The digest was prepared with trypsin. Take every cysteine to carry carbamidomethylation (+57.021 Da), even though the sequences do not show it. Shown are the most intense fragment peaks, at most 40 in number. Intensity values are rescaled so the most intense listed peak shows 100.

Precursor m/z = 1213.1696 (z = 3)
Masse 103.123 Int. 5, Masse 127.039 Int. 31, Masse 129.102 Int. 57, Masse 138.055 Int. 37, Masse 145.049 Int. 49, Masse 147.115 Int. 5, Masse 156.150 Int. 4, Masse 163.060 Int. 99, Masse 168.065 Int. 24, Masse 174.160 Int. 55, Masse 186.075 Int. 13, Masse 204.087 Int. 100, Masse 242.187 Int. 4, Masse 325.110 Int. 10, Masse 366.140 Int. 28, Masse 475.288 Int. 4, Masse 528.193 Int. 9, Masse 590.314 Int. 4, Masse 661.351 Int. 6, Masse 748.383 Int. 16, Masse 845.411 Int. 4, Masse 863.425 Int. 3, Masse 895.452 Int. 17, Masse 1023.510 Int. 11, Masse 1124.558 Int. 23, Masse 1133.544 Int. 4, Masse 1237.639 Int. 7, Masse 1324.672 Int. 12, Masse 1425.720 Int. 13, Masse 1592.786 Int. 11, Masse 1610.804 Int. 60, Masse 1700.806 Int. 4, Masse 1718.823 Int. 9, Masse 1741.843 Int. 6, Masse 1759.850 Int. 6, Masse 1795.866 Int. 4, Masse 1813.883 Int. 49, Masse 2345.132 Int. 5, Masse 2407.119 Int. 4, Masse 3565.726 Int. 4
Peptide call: N(+2026.69)ATSLTQFSADSLQK
Estimated probability: 0.90
Alternative assignments: none in contention
Mods: an N-glycan of composition HexNAc2Hex10 on N1; Molecular formula: C144H237N21O86; Theoretical neutral mass: 3636.4818 Da; Cleavages seen: 11 of 14; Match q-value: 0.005; Stretches of unproven order: N1-A2, S12-Q14
Annotation: 204.087 (HexNAc), 1610.804 (Y0), 129.102 (y1-H2O), 1813.883 (Y1), 138.055 (HexNAc fragment), 366.140 (HexHexNAc), 168.065 (HexNAc-2H2O), 1124.558 (y10), 895.452 (y8), 748.383 (y7), 186.075 (HexNAc-H2O), 1425.720 (y13), 1324.672 (y12), 1023.510 (y9), 528.193 (Hex2HexNAc), 1237.639 (y11), 661.351 (y6), 147.115 (y1), 475.288 (y4), 590.314 (y5), 845.411 (b8-H2O), 863.425 (b8)